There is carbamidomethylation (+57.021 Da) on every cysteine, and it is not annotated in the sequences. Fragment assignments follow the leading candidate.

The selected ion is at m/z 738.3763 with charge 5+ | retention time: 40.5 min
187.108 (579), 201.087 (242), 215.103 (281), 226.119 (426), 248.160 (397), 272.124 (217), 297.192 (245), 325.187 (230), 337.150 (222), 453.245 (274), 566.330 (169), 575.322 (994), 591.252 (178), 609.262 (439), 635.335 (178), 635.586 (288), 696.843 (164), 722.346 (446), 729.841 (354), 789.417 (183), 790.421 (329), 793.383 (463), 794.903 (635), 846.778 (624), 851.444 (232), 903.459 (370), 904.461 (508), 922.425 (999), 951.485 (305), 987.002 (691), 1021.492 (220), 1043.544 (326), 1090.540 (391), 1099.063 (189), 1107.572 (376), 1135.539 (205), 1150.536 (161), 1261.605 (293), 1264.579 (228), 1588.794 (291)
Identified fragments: {"201.087": "int(AE)", "226.119": "int(PGA)", "325.187": "int(PGAV)", "453.245": "int(PGAVQ)", "566.330": "int(PGAVQI)", "591.252": "b5-H2O", "609.262": "b5", "696.843": "y11²⁺", "722.346": "b6", "790.421": "y6", "793.383": "b7", "794.903": "y13²⁺", "846.778": "y23³⁺", "851.444": "y14²⁺", "922.425": "b8", "951.485": "y16²⁺", "987.002": "y17²⁺", "1021.492": "b9", "1043.544": "y18²⁺", "1090.540": "b21-NH3²⁺", "1099.063": "b21²⁺", "1107.572": "y19²⁺", "1135.539": "y9", "1150.536": "b10", "1264.579": "y10", "1588.794": "y13"}
Proposed peptide: EHVNEIAEVEPGAVQIAAELPVKESEEKQEMVR
Match confidence: almost certain, 99%
Modifications: none
Molecular formula: C158H259N43O56S
Theoretical neutral mass: 3686.8462 Da
Precursor mass error: -0.3 ppm
Share of listed intensity explained: 64%
Cleavages seen: 17 of 32
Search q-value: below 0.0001
Order not fixed by the main ion series: E1-E5, P11-V14, A18-E19, S25-E27, K28-R33
Likely also present: DVGNWNDVPMVTK [z=2] - b2 215.103, y2 248.160, b3 272.124, y5 575.322, y7 789.417, y8 903.459

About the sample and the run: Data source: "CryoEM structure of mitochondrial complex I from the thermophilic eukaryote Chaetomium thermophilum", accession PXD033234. Taxonomy: Thermochaetoides thermophila. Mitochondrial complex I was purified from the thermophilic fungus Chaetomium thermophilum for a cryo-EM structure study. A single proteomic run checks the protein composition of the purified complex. Sample conditions: material: purified mitochondrial complex I. The sample was digested using trypsin. Instrument: Orbitrap Fusion Lumos (fragmentation by HCD).